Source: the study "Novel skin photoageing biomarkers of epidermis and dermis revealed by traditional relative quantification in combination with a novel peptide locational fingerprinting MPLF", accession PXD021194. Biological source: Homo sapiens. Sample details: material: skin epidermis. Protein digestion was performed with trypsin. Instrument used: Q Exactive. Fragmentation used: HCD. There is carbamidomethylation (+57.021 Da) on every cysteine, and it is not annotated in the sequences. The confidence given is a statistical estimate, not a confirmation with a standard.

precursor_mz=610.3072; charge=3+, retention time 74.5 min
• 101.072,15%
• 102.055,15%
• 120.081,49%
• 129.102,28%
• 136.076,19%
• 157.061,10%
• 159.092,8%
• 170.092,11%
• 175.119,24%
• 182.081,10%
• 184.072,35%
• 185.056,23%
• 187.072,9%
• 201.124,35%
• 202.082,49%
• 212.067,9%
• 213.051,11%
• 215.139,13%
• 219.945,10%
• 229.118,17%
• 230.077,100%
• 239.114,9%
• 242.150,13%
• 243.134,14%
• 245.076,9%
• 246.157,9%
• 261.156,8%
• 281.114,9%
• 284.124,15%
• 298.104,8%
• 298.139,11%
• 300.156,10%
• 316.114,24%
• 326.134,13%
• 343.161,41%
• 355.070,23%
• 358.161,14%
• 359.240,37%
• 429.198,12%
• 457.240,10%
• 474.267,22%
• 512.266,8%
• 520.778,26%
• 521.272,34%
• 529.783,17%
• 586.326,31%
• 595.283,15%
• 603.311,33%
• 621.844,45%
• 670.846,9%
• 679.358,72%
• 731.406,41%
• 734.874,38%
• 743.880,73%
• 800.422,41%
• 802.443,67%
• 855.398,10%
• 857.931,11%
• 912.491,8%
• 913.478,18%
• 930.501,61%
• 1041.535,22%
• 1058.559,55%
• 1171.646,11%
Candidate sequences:
* NDLEDALQQAKEDLAR	firm, 99%
Modified residues: none
Matched intensity: 80%
Source protein: Keratin, type II cytoskeletal 1 (KRT1, P04264)
Location: 445-460
Observed mass: 1827.900 Da
Peptide ends: one end was not made by the enzyme
Marked peaks:
• 101.072,15% imm. Q
• 102.055,15% imm. E
• 120.081,49% unassigned
• 129.102,28% unassigned
• 136.076,19% unassigned
• 157.061,10% unassigned
• 159.092,8% unassigned
• 170.092,11% unassigned
• 175.119,24% y1
• 182.081,10% unassigned
• 184.072,35% unassigned
• 185.056,23% unassigned
• 187.072,9% internal-DA
• 201.124,35% internal-DL-CO
• 202.082,49% a2
• 212.067,9% b2-H2O
• 213.051,11% b2-NH3
• 215.139,13% internal-LE-CO
• 219.945,10% unassigned
• 229.118,17% internal-DL
• 230.077,100% b2
• 239.114,9% unassigned
• 242.150,13% internal-LQ
• 243.134,14% internal-LE
• 245.076,9% internal-ED
• 246.157,9% y2
• 261.156,8% unassigned
• 281.114,9% unassigned
• 284.124,15% unassigned
• 298.104,8% internal-EDA-H2O
• 298.139,11% unassigned
• 300.156,10% internal-DAL
• 316.114,24% internal-EDA
• 326.134,13% b3-NH3
• 343.161,41% b3
• 355.070,23% unassigned
• 358.161,14% internal-DLE
• 359.240,37% y3
• 429.198,12% internal-LEDA
• 457.240,10% y4-NH3
• 474.267,22% y4
• 512.266,8% unassigned
• 520.778,26% y9-H2O²⁺
• 521.272,34% y9-NH3²⁺
• 529.783,17% y9²⁺
• 586.326,31% y10²⁺
• 595.283,15% unassigned
• 603.311,33% y5
• 621.844,45% y11²⁺
• 670.846,9% y12-NH3²⁺
• 679.358,72% y12²⁺
• 731.406,41% y6
• 734.874,38% y13-H2O²⁺
• 743.880,73% y13²⁺
• 800.422,41% y14²⁺
• 802.443,67% y7
• 855.398,10% unassigned
• 857.931,11% y15²⁺
• 912.491,8% y8-H2O
• 913.478,18% y8-NH3
• 930.501,61% y8
• 1041.535,22% y9-NH3
• 1058.559,55% y9
• 1171.646,11% y10